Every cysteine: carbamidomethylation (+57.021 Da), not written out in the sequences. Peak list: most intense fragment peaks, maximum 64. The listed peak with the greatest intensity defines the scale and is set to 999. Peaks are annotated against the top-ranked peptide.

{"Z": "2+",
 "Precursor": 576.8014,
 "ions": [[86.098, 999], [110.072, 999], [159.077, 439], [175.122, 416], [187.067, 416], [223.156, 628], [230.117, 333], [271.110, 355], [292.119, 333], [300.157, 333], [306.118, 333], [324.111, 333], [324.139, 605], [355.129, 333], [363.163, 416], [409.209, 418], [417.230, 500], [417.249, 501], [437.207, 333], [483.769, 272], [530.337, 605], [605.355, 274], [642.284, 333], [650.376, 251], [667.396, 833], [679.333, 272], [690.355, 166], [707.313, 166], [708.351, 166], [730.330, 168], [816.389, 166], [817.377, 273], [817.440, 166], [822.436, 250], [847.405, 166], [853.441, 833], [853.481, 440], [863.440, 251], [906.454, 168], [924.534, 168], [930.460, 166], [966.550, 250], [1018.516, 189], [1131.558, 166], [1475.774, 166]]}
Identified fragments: 86.098 immonium L/I, 110.072 immonium H, 159.077 a2, 175.122 y1, 300.157 b3, 417.249 y3, 483.769 y8^2, 530.337 y4, 650.376 y5-17, 667.396 y5, 966.550 y8
Assignment: DALGEHILER [secure, 99%]
Theoretical neutral mass: 1151.5935 Da | Mass error: -4.5 ppm | Bonds covered: 6 of 9 | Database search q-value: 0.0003 | Protein's organism: Escherichia coli | Precursor neutral mass: 1151.588 Da | Order not fixed by the main ion series: D1-A2, G4-E5, L8-E9

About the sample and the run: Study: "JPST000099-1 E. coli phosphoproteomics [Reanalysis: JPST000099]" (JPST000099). Species sampled: Escherichia coli. Experimental condition: extract: phosphopeptide enrichment. Peptides were produced with trypsin as the protease. The experiment used TripleTOF 5600 as its mass spectrometer.